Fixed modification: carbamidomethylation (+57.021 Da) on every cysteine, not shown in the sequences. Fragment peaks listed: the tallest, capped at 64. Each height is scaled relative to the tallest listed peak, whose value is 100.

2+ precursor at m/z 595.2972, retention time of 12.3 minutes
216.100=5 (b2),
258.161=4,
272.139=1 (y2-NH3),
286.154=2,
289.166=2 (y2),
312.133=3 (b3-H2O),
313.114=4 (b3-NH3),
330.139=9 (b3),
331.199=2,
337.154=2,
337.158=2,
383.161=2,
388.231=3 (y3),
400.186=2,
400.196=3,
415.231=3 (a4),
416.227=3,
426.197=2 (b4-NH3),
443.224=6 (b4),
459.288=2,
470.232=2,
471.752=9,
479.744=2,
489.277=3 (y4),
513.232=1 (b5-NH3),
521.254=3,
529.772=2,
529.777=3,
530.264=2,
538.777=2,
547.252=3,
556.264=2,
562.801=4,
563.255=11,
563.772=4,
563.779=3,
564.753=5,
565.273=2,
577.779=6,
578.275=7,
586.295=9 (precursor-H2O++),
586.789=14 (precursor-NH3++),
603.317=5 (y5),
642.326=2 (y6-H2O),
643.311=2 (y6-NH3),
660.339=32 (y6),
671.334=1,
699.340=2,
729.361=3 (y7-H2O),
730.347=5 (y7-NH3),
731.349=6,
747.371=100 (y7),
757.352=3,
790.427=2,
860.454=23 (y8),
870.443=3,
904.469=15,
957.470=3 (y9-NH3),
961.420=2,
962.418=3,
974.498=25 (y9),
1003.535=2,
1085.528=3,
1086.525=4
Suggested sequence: NTNISGNTVNR (99%)
PTMs: none
Molecular formula: C46H80N18O19
Theoretical neutral mass: 1188.5847 Da
Precursor mass error: -4.1 ppm
Order not shown by the fragments: N1-T2, N10-R11

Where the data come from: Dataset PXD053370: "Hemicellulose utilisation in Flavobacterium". Origin (species): Flavobacterium sp. F52. Sample conditions: material: whole cells; medium: minimal A medium with glucose. Digest: trypsin. The data come from Orbitrap Fusion.